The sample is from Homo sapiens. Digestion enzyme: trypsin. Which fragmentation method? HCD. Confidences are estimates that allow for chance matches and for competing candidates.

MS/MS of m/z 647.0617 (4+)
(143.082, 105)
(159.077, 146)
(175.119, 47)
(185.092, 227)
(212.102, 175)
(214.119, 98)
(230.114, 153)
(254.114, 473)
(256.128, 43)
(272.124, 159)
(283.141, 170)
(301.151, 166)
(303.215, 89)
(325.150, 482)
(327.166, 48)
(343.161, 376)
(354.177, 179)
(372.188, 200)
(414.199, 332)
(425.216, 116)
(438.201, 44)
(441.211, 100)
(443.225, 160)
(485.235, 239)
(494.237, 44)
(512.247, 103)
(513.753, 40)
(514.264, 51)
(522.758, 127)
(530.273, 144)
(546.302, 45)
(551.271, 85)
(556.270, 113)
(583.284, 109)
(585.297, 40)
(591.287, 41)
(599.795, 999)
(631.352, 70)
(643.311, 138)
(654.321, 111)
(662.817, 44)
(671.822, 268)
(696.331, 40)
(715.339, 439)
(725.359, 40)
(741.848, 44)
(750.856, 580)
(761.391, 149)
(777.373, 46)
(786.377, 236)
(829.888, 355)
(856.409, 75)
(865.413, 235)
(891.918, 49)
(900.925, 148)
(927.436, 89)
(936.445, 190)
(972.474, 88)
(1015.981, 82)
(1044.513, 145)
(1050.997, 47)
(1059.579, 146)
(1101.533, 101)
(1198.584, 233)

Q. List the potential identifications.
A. (ac)-AASAAAASAAAASAASGSPGPGEGSAGGEKR
Estimated confidence: very high

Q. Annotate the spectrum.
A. y1 175.119, y2 303.215, y5 546.302, y8 761.391, y11 1044.513, y11^2+ 522.758, y12 1101.533, y12^2+ 551.271, y13 1198.584, y13^2+ 599.795, y15^2+ 671.822, y16^2+ 715.339, y17^2+ 750.856, y18^2+ 786.377, y19^2+ 829.888, y20^2+ 865.413, y21^2+ 900.925, y22^2+ 936.445, y25^2+ 1050.997, b2 185.092, b3 272.124, b4 343.161, b5 414.199, b6 485.235, b7 556.270, b8 643.311, b11 856.409, y8-H2O^2+ 372.188, y11-H2O^2+ 513.753, y13-NH3^2+ 591.287, y15-H2O^2+ 662.817, y17-H2O^2+ 741.848, y18-H2O^2+ 777.373, y21-H2O^2+ 891.918, b3-H2O 254.114, b4-H2O 325.150, b9-H2O 696.331, internal AA 143.082, internal AS 159.077, internal GPG 212.102, internal AAA 214.119, internal ASA 230.114, internal ASAA 301.151, internal PGPGE 438.201

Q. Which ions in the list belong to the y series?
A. y1, y2, y5, y8, y11, y12, y13, y15, y16, y17, y18, y19, y20, y21, y22 and y25.

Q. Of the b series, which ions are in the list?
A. b2, b3, b4, b5, b6, b7, b8 and b11.

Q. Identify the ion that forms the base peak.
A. That peak, m/z 599.795, is y13^2+: the last 13 residues (PGPGEGSAGGEKR), charge 2+.

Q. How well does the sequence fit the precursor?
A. Using the theoretical m/z of 647.0601, one obtains an error of +2.5 ppm.